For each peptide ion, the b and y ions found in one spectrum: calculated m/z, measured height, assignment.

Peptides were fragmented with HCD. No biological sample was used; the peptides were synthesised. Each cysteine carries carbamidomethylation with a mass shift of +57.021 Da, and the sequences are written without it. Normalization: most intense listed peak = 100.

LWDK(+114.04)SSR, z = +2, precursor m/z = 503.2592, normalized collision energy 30
175.1190 2 y1
262.1510 4 y2
300.1707 17 b2
349.1830 10 y3
353.6776 1 y5²⁺
415.1976 3 b3
446.7172 26 y6²⁺
591.3209 17 y4
706.3478 100 y5
892.4272 27 y6

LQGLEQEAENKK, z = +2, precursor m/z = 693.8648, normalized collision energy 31
147.1128 6 y1
242.1499 49 b2
275.2078 5 y2
299.1714 38 b3
389.2507 15 y3
412.2554 5 b4
423.7194 1 y7²⁺
488.2407 3 y8²⁺
518.2933 8 y4
541.2980 3 b5
544.7828 3 y9²⁺
573.2935 24 y10²⁺
589.3304 18 y5
637.3228 18 y11²⁺
669.3566 2 b6
718.3730 17 y6
798.3992 2 b7
846.4316 21 y7
869.4363 1 b8
975.4742 38 y8
998.4789 2 b9
1088.5582 9 y9
1145.5797 100 y10

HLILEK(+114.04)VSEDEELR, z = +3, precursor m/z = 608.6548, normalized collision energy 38
175.1190 15 y1
251.1503 50 b2
288.2030 22 y2
364.2343 25 b3
417.2456 7 y3
424.7531 3 b6²⁺
477.3184 16 b4
546.2882 25 y4
606.3610 19 b5
661.3151 28 y5
790.3577 23 y6
848.4988 4 b6
877.3898 100 y7
976.4582 29 y8
1218.5961 2 y9